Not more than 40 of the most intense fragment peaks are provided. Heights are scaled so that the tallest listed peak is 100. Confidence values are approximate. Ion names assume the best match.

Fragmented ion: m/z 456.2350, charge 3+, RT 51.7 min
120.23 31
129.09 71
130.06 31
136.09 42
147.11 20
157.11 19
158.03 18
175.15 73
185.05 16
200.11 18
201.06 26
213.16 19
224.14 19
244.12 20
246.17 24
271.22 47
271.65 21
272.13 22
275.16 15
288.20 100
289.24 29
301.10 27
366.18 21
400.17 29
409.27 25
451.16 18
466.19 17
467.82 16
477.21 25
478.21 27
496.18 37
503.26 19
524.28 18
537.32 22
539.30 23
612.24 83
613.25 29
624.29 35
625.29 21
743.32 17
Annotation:
m/z 147.11: y1
m/z 466.19: y3
m/z 537.32: y4
m/z 624.29: y5
m/z 301.10: b2
m/z 400.17: b3
m/z 743.32: b6
m/z 451.16: b8²⁺
m/z 129.09: y1-H2O
m/z 612.24: b5 or y10²⁺
m/z 136.09: Imm-Y
Proposed peptide: (carb)-TRVPDMSAYRK (favoured)
Precursor neutral mass: 1365.683 Da

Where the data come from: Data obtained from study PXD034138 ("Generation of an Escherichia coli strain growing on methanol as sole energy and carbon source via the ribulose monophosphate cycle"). Sample: Escherichia coli. Sample details: material: cells. enzyme=trypsin. Analysis was carried out on Orbitrap Fusion Lumos. MS2 resolution: low (0.5 m/z tolerance).